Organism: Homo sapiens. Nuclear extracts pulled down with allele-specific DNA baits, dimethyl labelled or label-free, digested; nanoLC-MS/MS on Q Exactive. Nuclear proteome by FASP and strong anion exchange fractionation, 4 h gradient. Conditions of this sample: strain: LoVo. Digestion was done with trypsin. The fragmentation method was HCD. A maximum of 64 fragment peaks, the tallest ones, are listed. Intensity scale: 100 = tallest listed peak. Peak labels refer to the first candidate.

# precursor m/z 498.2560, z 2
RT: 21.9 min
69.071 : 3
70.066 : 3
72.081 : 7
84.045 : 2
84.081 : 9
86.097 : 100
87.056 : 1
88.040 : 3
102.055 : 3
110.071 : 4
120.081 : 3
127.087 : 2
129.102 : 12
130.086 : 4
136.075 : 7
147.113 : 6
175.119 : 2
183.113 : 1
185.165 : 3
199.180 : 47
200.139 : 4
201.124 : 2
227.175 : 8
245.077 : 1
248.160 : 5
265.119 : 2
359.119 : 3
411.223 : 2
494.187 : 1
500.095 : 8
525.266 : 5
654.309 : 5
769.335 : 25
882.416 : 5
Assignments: 84.045 is imm E-H2O, 84.081 is imm K-NH3, 86.097 is imm L/I, 88.040 is imm D, 102.055 is imm E, 129.102 is y1-H2O, 130.086 is y1-NH3, 136.075 is imm Y, 147.113 is y1, 199.180 is a2, 227.175 is b2, 245.077 is int. DE, 248.160 is y2, 265.119 is int. YT, 359.119 is int. DEGG, 411.223 is y3, 525.266 is y5, 654.309 is y6, 769.335 is y7, 882.416 is y8
Assignment: IIDEGGYTK
ID confidence: 0.99
Alternatives: none in contention
Calculated monoisotopic mass: 994.4971 Da
Share of listed intensity explained: 85%
Species: Homo sapiens
Stretches of unproven order: none